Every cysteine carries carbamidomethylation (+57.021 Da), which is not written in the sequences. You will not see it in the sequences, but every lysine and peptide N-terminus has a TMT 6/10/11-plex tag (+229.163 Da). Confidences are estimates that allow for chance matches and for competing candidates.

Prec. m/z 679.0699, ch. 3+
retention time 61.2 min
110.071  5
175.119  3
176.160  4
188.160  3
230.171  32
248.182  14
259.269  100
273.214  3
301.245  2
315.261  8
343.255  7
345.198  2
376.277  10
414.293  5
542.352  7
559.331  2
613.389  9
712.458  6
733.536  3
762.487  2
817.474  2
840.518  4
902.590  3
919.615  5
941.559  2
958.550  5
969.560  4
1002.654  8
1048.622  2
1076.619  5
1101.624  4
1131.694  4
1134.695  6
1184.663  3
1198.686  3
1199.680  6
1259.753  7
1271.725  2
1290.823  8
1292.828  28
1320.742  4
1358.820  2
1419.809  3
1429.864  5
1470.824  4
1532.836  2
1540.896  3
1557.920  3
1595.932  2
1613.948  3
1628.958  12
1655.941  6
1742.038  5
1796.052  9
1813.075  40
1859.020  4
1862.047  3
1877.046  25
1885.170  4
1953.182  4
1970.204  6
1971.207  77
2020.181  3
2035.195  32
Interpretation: IAQAVQEM[+15.9949]WKK
Confidence: 45%
Lower-ranked matches: LAQAVQEM[+15.9949]WKK (45%)
I/L variants: identical fragment masses.
Marked peaks (top candidate): 230.171 whole tag | 315.261 a1 | 343.255 b1 | 376.277 y1 | 414.293 b2 | 542.352 b3 | 613.389 b4 | 712.458 b5 | 733.536 y2 | 840.518 b6 | 902.590 y3-NH3 | 919.615 y3 | 941.559 a7 | 969.560 b7 | 1002.654 y4-CH4SO | 1131.694 y5-CH4SO | 1259.753 y6-CH4SO | 1358.820 y7-CH4SO | 1429.864 y8-CH4SO | 1557.920 y9-CH4SO | 1595.932 b10-CH4SO | 1628.958 y10-CH4SO | 2035.195 precursor

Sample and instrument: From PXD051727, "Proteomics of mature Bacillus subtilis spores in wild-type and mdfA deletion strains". Sample from Bacillus subtilis PY79. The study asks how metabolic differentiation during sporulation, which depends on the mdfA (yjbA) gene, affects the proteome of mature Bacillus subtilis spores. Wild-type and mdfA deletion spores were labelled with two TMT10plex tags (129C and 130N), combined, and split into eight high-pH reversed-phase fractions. Conditions of this sample: strain: PY79; material: mature spores; extract: high pH reversed-phase peptide fraction; fraction: 7. Digestion was done with trypsin. MS/MS acquired on Orbitrap Fusion.